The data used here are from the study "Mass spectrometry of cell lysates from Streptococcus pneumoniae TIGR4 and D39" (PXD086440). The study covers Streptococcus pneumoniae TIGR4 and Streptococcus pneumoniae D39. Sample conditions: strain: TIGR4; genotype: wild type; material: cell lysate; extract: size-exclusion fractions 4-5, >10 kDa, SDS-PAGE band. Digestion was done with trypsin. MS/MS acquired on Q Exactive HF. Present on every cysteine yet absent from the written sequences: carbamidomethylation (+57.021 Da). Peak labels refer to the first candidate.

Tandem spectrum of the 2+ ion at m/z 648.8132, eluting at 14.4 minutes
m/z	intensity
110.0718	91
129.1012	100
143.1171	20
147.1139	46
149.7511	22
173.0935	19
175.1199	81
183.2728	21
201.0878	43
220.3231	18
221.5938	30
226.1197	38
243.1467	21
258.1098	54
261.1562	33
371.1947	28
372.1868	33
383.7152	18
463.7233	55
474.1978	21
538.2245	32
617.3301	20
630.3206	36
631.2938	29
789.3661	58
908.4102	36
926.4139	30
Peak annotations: 110.07 = immonium H, 129.10 = y(1)-H2O, 147.11 = y(1), 173.09 = a(2), 201.09 = b(2), 243.15 = y(2)-H2O, 258.11 = b(3), 261.16 = y(2), 371.19 = b(4), 372.19 = y(3)-NH3, 463.72 = y(8)^2, 617.33 = y(5), 789.37 = y(7), 908.41 = b(9)
First choice: AEGIHGDLDQNK
ID confidence: secure
PTMs: none | Molecular formula: C53H85N17O21 | Monoisotopic mass: 1295.6106 Da | Precursor neutral mass: 1295.612 Da